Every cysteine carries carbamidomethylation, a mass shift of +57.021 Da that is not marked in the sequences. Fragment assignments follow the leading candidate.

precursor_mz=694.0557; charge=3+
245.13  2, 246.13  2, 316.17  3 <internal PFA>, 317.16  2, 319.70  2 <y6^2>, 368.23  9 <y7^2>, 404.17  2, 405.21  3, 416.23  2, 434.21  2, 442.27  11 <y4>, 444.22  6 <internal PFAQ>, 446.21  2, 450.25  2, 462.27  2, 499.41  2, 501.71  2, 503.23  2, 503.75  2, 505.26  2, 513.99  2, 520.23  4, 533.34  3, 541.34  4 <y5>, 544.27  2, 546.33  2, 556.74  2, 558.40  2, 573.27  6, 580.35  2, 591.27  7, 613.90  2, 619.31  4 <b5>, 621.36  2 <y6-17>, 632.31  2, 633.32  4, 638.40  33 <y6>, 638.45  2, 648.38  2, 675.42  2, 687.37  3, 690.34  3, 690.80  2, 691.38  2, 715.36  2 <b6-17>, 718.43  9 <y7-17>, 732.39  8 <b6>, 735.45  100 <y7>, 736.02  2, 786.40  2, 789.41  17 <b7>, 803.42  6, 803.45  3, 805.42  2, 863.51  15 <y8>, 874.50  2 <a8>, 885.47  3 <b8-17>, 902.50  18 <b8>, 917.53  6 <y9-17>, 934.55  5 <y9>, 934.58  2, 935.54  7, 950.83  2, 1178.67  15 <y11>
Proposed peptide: VVEQYLGIPFAQPPVGPLR [confident, 99%]
Calculated monoisotopic mass: 2079.1517 Da
Precursor mass error: -3.1 ppm

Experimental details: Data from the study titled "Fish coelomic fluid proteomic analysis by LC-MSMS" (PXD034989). Protein cleavage by trypsin. The instrument in this experiment was timsTOF Pro.